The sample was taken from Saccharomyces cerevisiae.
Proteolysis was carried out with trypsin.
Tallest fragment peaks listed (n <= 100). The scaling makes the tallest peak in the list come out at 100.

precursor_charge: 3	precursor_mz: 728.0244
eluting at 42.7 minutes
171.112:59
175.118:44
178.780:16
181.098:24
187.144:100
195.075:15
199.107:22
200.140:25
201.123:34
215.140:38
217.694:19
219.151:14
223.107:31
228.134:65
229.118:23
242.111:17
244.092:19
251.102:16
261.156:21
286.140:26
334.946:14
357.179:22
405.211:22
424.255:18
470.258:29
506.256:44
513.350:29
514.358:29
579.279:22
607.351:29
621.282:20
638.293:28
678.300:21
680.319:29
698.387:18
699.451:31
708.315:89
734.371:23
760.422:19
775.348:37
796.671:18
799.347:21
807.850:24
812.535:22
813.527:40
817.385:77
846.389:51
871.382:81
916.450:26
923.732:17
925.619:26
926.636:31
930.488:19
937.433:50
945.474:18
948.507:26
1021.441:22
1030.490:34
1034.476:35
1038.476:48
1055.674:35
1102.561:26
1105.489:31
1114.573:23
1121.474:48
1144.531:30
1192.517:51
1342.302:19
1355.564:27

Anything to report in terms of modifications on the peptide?
Modifications to report: none.

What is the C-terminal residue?
Lysine [K].

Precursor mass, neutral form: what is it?
The value is 2181.051 Da, the product of (m/z − 1.00728) and 3.

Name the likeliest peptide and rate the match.
1. TLFTKEDLLSYYSDTGSNK | very strong, 99%

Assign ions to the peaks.
* 187.144 = a2
* 215.140 = b2
* 261.156 = y2
* 405.211 = y4
* 506.256 = y5
* 621.282 = y6
* 708.315 = y7
* 871.382 = y8
* 930.488 = b8-H2O
* 948.507 = b8
* 1121.474 = y10
Likely co-fragmented peptide: AVGIDLGTTYSC(+57.02)VAHFSNDR/3 at m/z 728.34, with b2 171.112, y1 175.118, b3 228.134, y5 638.293, y6 775.348, y7 846.389, y9 1105.489, y10 1192.517